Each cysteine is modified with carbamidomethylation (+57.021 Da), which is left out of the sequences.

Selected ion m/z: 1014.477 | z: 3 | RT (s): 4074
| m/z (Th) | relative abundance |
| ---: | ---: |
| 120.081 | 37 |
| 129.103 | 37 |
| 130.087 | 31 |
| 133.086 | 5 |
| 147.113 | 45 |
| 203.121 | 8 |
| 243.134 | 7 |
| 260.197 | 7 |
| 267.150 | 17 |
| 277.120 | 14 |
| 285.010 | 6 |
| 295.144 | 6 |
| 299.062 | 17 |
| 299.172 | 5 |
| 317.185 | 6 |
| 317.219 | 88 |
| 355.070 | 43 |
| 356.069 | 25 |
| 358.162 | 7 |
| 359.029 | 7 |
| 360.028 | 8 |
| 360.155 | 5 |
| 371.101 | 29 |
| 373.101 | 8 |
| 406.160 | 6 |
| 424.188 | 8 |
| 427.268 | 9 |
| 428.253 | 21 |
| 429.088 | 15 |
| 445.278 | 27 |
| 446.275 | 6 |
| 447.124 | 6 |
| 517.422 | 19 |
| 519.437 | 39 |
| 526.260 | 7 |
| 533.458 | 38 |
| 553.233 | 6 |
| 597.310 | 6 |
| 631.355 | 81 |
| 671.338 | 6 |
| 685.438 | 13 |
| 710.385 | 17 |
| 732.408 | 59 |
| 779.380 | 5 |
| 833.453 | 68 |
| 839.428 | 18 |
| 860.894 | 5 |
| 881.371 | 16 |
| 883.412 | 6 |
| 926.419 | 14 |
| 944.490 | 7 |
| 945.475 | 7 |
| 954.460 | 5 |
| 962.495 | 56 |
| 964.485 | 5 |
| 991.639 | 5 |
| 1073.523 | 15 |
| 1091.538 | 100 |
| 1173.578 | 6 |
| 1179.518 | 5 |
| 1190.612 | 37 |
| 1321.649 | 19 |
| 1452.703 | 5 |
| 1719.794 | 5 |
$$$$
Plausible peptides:
#1 FFEEVNDPAKN[+0.9840]DALEMVEETTWQGLK - strong
Modified residues: deamidation on N11
Calculated mass: 3040.4012 Da
Explained intensity: 69%
Source protein: Very long-chain specific acyl-CoA dehydrogenase, mitochondrial (ACADVL, P49748)
Taxon: Homo sapiens
Measured neutral mass: 3040.409 Da
Stretches of unproven order: V5-D7, P8-E15
What each peak is: 1091.54 -> y9, 317.22 -> y3, 631.36 -> y5, 833.45 -> y7, 732.41 -> y6, 962.50 -> y8, 147.11 -> y1, 129.10 -> y1-H2O, 120.08 -> imm F, 1190.61 -> y10, 130.09 -> y1-NH3, 445.28 -> y4, 428.25 -> y4-NH3, 1321.65 -> y11, 267.15 -> a2, 881.37 -> b7, 1073.52 -> y9-H2O, 277.12 -> int FE, 926.42 -> b16^2, 427.27 -> y4-H2O, 424.19 -> b3, 945.48 -> y8-NH3, 243.13 -> int LE, 358.16 -> int EEV, 944.49 -> y8-H2O, 260.20 -> y2, 295.14 -> b2, 406.16 -> int FEE, 553.23 -> b4, 1173.58 -> y10-NH3, 299.17 -> int QGL, 860.89 -> b15^2

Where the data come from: Organism: Homo sapiens. The enzyme used for digestion was trypsin. The fragments were produced by HCD.